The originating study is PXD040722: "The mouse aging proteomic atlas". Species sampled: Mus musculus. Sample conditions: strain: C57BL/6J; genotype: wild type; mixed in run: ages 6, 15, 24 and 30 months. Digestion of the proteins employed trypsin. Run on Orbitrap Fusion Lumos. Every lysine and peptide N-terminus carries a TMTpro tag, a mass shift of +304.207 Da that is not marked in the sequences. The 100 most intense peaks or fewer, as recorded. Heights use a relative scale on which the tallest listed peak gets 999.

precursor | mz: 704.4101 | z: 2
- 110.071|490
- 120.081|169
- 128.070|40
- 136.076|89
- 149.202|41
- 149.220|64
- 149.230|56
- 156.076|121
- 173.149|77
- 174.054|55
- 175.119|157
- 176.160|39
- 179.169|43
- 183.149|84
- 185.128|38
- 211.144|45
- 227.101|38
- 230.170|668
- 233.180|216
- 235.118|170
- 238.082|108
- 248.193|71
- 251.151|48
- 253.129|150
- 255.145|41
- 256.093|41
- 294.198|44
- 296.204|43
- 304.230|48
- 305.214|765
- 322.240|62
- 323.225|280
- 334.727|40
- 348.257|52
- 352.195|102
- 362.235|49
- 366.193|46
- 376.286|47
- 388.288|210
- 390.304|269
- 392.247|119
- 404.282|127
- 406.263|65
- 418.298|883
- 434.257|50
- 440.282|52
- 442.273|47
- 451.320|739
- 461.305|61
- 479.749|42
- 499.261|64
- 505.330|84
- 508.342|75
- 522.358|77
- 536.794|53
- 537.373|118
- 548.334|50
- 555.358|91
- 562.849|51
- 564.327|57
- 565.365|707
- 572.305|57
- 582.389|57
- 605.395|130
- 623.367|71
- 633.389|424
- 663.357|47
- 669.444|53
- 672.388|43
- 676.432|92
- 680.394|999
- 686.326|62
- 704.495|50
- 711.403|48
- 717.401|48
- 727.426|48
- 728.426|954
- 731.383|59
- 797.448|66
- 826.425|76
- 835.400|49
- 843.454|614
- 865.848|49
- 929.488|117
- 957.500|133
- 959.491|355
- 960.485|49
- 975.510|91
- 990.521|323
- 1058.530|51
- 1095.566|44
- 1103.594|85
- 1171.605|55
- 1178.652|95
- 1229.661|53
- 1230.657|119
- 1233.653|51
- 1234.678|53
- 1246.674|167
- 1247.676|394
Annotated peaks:
- y1, 451.32
- y4, 728.43
- y5, 843.45
- y6, 990.52
- b1, 418.30
- b2, 565.37
- b3, 680.39
- b6, 957.50
- y4-NH3, 711.40
- y5-NH3, 826.43
- a1, 390.30
- a2, 537.37
- immonium F, 120.08
- immonium Y, 136.08
- whole tag, 305.21
Peptide: IFDGGYK
Posterior probability: 0.50